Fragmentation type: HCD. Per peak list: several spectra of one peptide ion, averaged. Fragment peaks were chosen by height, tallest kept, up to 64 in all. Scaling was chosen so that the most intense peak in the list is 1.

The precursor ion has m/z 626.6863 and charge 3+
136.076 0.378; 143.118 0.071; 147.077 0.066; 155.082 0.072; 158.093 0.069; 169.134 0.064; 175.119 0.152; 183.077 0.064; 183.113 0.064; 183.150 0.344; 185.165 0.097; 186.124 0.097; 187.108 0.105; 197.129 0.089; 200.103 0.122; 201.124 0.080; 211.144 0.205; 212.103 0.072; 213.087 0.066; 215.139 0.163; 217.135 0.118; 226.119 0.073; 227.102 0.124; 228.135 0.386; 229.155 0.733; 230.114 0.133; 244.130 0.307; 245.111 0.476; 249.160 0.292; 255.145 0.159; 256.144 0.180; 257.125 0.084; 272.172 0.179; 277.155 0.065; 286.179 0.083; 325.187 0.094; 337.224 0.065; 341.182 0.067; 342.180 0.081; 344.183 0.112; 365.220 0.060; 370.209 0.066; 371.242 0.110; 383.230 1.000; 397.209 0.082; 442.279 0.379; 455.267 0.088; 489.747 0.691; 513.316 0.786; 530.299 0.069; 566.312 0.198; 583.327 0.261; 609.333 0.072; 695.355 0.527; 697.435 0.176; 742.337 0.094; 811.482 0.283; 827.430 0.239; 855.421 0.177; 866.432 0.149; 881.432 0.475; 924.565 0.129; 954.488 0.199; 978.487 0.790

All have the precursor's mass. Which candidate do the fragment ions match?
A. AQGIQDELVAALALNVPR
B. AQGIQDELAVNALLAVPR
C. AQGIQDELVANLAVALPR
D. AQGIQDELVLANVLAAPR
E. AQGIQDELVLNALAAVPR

Answer: E
The matched b and y ions number 12 for A, 11 for B, 10 for C, 10 for D and 15 for E.

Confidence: 99%
Annotated peaks:
ion	m/z
y(5)	513.316
y(4)	442.279
y(8)	811.482
a(8)	827.430
b(9)	954.488
y(2)	272.172
b(8)	855.421
y(7)	697.435
y(2)-NH3	255.145
y(1)	175.119
y(9)	924.565
b(2)	200.103
y(3)	371.242
y(3)++	186.124
b(7)	742.337
b(3)	257.125
y(1)-NH3	158.093
b(4)	370.209
b(2)-NH3	183.077